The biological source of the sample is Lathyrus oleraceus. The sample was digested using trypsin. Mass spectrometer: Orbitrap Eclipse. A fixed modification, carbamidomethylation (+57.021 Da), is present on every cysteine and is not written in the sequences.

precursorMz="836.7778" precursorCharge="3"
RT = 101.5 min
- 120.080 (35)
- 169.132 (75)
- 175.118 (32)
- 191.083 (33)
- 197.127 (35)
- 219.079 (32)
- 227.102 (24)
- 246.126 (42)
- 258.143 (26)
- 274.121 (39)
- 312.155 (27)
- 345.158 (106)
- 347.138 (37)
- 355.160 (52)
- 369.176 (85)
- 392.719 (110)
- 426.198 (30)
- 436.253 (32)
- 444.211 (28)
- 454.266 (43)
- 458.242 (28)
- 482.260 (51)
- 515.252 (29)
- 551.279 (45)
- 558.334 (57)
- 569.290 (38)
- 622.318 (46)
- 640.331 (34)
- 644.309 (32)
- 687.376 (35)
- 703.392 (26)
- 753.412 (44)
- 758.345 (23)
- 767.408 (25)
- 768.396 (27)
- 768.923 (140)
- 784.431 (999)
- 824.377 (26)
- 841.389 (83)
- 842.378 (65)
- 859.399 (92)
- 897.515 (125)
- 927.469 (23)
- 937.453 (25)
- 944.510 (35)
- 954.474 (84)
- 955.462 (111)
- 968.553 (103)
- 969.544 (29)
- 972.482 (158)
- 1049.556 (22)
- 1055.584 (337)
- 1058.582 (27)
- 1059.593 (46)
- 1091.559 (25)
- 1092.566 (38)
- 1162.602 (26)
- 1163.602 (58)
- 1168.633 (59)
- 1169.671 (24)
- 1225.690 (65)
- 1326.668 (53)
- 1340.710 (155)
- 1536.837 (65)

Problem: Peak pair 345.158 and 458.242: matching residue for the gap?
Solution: A residue mass of 113.084, that of leucine or isoleucine (L/I), matches the observed gap of 113.084.

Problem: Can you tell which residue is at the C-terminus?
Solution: Arginine (R)

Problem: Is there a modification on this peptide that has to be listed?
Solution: Yes, the peptide has deamidation on N12.

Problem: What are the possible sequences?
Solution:
1) CLALGENTLPVN[+0.9840]GISAIPEQLAAR (prob. 0.99)

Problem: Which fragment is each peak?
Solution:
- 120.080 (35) n/a
- 169.132 (75) internal PV-CO
- 175.118 (32) y1
- 191.083 (33) n/a
- 197.127 (35) internal PV
- 219.079 (32) n/a
- 227.102 (24) internal PE
- 246.126 (42) a2
- 258.143 (26) internal GIS
- 274.121 (39) b2
- 312.155 (27) internal PVN[+0.9840]
- 345.158 (106) b3
- 347.138 (37) n/a
- 355.160 (52) internal PEQ
- 369.176 (85) internal PVN[+0.9840]G
- 392.719 (110) y7^2
- 426.198 (30) n/a
- 436.253 (32) n/a
- 444.211 (28) n/a
- 454.266 (43) n/a
- 458.242 (28) b4
- 482.260 (51) internal PVN[+0.9840]GI
- 515.252 (29) n/a
- 551.279 (45) n/a
- 558.334 (57) y5
- 569.290 (38) internal PVN[+0.9840]GIS
- 622.318 (46) n/a
- 640.331 (34) n/a
- 644.309 (32) b6
- 687.376 (35) y6
- 703.392 (26) n/a
- 753.412 (44) n/a
- 758.345 (23) b7
- 767.408 (25) y7-NH3
- 768.396 (27) n/a
- 768.923 (140) y15^2
- 784.431 (999) y7
- 824.377 (26) n/a
- 841.389 (83) b8-H2O
- 842.378 (65) b8-NH3
- 859.399 (92) b8
- 897.515 (125) y8
- 927.469 (23) n/a
- 937.453 (25) n/a
- 944.510 (35) n/a
- 954.474 (84) b9-H2O
- 955.462 (111) b9-NH3
- 968.553 (103) y9
- 969.544 (29) n/a
- 972.482 (158) b9
- 1049.556 (22) n/a
- 1055.584 (337) y10
- 1058.582 (27) n/a
- 1059.593 (46) n/a
- 1091.559 (25) n/a
- 1092.566 (38) n/a
- 1162.602 (26) n/a
- 1163.602 (58) n/a
- 1168.633 (59) n/a
- 1169.671 (24) n/a
- 1225.690 (65) y12
- 1326.668 (53) n/a
- 1340.710 (155) y13
- 1536.837 (65) y15

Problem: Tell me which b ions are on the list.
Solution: b2, b3, b4, b6, b7, b8 and b9.

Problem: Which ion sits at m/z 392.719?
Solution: m/z 392.719 is identified as y7^2, representing the last 7 residues (PEQLAAR), charge 2+.

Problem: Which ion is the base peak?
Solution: m/z 784.431 represents y7, namely the last 7 residues (PEQLAAR), charge 1+.

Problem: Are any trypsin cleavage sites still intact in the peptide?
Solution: No site was missed.